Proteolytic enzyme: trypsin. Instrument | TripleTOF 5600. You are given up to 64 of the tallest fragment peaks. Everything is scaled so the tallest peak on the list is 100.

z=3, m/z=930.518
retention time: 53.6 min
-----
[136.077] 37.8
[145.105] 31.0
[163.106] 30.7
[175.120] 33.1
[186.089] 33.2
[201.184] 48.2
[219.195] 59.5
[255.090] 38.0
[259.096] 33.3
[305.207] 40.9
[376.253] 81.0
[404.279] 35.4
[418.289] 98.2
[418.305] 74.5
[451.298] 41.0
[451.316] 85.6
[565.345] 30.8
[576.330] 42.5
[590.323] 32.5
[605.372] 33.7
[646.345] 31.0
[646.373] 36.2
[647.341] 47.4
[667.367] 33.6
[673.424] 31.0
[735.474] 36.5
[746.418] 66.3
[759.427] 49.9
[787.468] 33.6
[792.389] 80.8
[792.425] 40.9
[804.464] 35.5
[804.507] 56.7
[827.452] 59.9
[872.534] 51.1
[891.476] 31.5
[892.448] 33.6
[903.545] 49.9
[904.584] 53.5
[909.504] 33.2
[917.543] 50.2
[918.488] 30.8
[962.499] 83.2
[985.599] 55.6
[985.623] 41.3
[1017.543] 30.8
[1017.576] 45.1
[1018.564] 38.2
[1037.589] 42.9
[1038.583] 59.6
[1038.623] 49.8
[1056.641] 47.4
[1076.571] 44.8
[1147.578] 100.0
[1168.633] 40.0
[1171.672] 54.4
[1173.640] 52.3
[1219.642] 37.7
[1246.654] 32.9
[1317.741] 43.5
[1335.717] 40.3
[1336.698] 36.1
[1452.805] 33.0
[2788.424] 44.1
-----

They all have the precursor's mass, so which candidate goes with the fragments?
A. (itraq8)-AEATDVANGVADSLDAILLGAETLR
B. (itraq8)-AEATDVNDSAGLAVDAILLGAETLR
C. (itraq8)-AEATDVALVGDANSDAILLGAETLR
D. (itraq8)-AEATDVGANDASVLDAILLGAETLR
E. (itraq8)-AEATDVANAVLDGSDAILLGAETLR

Option E. Tally of matched b and y ions: 13 for A, 11 for B, 12 for C, 11 for D and 15 for E.

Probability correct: 0.99
What each peak is: 175.120 is y1+, 376.253 is b1+, 576.330 is b3+, 646.345 is y6+, 759.427 is y7+, 792.389 is b5+, 872.534 is y8+, 891.476 is b6+, 962.499 is b7+, 985.599 is y9+, 1038.623 is y10-H2O+, 1056.641 is y10+, 1076.571 is b8+, 1147.578 is b9+, 1171.672 is y11+, 1246.654 is b10+